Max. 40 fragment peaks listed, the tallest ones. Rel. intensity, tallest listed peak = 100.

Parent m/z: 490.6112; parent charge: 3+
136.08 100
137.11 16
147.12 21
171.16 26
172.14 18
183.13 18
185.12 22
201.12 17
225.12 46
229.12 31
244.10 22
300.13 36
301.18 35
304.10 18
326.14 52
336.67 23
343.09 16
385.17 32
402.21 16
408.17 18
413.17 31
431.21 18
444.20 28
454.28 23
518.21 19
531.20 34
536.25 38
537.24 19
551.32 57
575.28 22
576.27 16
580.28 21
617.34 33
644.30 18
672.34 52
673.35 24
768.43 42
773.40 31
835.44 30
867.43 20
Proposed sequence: SHTPIVYPMAIIK (prob. 99%)
Modifications: none
Cleavages seen: 8 of 12
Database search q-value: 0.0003
From protein: Molybdenum ABC transporter, periplasmic molybdate-binding protein (Tery_4147, Q10X69)
Assignments:
136.08 100 immonium Y
137.11 16 none
147.12 21 y1
171.16 26 none
172.14 18 none
183.13 18 none
185.12 22 none
201.12 17 none
225.12 46 b2
229.12 31 none
244.10 22 none
300.13 36 none
301.18 35 none
304.10 18 none
326.14 52 b3
336.67 23 y6^2+
343.09 16 none
385.17 32 none
402.21 16 none
408.17 18 none
413.17 31 none
431.21 18 none
444.20 28 y4
454.28 23 none
518.21 19 b5-H2O
531.20 34 none
536.25 38 b5
537.24 19 none
551.32 57 none
575.28 22 y5
576.27 16 none
580.28 21 none
617.34 33 b6-H2O
644.30 18 none
672.34 52 y6
673.35 24 y6 M+1
768.43 42 none
773.40 31 none
835.44 30 y7
867.43 20 none

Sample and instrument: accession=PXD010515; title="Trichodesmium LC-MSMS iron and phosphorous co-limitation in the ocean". The sample comes from Trichodesmium erythraeum IMS101. Experimental condition: strain: IMS101. The protease used was trypsin. The instrument was Orbitrap Fusion. Fragment m/z values are accurate only to about 0.5.